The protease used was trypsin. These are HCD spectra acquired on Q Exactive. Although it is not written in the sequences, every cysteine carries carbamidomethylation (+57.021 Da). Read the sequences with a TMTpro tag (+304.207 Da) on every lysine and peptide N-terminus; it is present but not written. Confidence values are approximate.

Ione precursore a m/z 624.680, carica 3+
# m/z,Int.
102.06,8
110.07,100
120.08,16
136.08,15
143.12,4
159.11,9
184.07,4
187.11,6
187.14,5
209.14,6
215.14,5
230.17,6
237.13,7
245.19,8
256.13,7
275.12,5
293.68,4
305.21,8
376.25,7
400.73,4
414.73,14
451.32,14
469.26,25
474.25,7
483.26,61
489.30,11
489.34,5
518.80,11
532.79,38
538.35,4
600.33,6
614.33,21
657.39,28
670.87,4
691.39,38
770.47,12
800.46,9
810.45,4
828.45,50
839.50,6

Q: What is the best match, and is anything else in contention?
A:
1. ALSDHHVYLEGTLL, 0.99

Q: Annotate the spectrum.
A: 102.06: immonium E, 110.07: immonium H, 136.08: immonium Y, 187.14: int. TL-CO, 209.14: int. HV-CO, 215.14: int. TL, 237.13: int. HV, 245.19: y2, 275.12: int. HH, 305.21: whole tag, 376.25: b1, 414.73: b5 2+, 474.25: b6-H2O 2+, 483.26: b6 2+, 489.34: b2, 532.79: b7 2+, 614.33: b8 2+, 670.87: b9 2+, 691.39: b4, 800.46: a5, 810.45: b5-H2O, 828.45: b5

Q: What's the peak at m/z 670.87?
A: The peak at m/z 670.87 is the ion b9 2+, which here means the first 9 residues (ALSDHHVYL), charge 2+.

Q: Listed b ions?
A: b1, b2, b4, b5, b6, b7, b8 and b9.

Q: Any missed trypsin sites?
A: The peptide contains none.